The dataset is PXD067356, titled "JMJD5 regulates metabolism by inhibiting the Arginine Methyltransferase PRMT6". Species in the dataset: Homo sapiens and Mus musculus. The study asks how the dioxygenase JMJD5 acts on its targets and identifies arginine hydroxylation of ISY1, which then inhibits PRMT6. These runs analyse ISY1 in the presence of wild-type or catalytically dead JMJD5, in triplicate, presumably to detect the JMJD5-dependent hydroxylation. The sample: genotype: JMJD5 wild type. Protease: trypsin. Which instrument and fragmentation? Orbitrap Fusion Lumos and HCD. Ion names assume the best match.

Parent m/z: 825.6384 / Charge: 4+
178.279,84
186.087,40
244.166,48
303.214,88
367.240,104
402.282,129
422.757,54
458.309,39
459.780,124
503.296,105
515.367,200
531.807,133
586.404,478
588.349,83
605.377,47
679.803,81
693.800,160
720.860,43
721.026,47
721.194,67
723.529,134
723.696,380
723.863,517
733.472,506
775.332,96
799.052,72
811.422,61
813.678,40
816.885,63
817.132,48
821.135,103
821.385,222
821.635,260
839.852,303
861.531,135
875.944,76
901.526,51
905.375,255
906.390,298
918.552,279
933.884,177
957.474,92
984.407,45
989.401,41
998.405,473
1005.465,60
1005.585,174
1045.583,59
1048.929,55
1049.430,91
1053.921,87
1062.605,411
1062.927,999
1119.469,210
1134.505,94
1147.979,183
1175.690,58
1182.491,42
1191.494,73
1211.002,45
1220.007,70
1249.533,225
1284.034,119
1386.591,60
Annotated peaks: 303.21 y(2) +RK | 402.28 y(3) +V | 515.37 y(4) +I | 586.40 y(5) +A | 733.47 y(6) +F | 367.24 y(6)^2+ | 861.53 y(7) +Q | 918.55 y(8) +G | 459.78 y(8)^2+ | 1005.59 y(9) +S | 503.30 y(9)^2+ | 1062.61 y(10) +G | 531.81 y(10)^2+ | 1175.69 y(11) +L | 588.35 y(11)^2+ | 811.42 y(15)^2+ | 875.94 y(16)^2+ +E | 957.47 y(17)^2+ +Y | 906.39 b(7) | 1005.47 b(8) +V | 1134.51 b(9) +E | 1249.53 b(10) +D | 1386.59 b(11) +H | 693.80 b(11)^2+ | 775.33 b(12)^2+ +Y | 839.85 b(13)^2+ +E | 905.38 b(14)^2+ +M | 933.88 b(15)^2+ +G | 998.41 b(16)^2+ +E | 1062.93 b(17)^2+ +E | 1119.47 b(18)^2+ +L | 1147.98 b(19)^2+ +G | 1191.49 b(20)^2+ +S | 1220.01 b(21)^2+ +G | 813.68 b(21)^3+ | 1284.03 b(22)^2+ +Q | 422.76 y(7)-17^2+ | 901.53 y(8)-17 | 1045.58 y(10)-17 | 989.40 b(16)-18^2+ | 1053.92 b(17)-18^2+ | 1182.49 b(20)-18^2+ | 1211.00 b(21)-18^2+ | 821.14 precursor-18^4+ | 821.39 precursor-17^4+ | 186.09 GQ internal | 821.64 precursor-17^4+ isotope
Peptide call: (+42.01)-STFRQEDVEDHYEMGEELGSGQFAIVRK - 99%
PTMs: acetylation on the N-terminus; Chemical formula: C142H215N39O50S; Monoisotopic mass: 3298.5201 Da; Precursor error: +1.3 ppm; Matched intensity: 81%; Backbone bonds with an ion: 20 of 27; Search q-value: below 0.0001; Order taken from the database: S1-D7, R27-K28